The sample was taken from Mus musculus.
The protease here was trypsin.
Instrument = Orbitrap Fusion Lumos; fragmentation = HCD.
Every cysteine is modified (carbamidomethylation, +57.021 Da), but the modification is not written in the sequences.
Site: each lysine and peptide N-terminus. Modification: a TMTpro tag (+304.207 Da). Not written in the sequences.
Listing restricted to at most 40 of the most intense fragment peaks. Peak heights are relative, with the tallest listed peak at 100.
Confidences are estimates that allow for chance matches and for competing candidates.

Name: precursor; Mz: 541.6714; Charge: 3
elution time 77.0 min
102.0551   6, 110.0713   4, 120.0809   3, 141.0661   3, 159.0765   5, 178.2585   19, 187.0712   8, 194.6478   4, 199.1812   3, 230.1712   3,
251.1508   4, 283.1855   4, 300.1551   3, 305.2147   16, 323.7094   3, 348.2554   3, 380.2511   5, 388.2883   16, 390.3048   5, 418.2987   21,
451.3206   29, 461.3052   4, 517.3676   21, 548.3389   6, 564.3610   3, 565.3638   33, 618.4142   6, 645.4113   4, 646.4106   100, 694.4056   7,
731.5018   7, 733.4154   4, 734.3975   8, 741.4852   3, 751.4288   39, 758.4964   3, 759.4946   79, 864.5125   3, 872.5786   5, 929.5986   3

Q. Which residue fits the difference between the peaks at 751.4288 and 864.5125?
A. Peak-to-peak difference 113.0837; matches leucine or isoleucine (L/I), residue mass 113.0841.

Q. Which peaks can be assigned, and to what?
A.
m/z 451.32: y1
m/z 565.36: y2
m/z 283.19: y2^2
m/z 694.41: y3
m/z 751.43: y4
m/z 864.51: y5
m/z 418.30: b1
m/z 517.37: b2
m/z 646.41: b3
m/z 759.49: b4
m/z 872.58: b5
m/z 929.60: b6
m/z 548.34: y2-NH3
m/z 733.42: y4-H2O
m/z 734.40: y4-NH3
m/z 741.49: b4-H2O
m/z 390.30: a1
m/z 618.41: a3
m/z 731.50: a4
m/z 159.08: int(GE-CO)
m/z 187.07: int(GE)
m/z 300.16: int(IGE)
m/z 102.06: E immonium
m/z 305.21: cleaved tag

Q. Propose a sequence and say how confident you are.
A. LVELIGENK
Estimated confidence: 99%
Alternatives: -

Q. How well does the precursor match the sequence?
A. Calculation gives m/z 541.6706, hence an error of +1.5 ppm.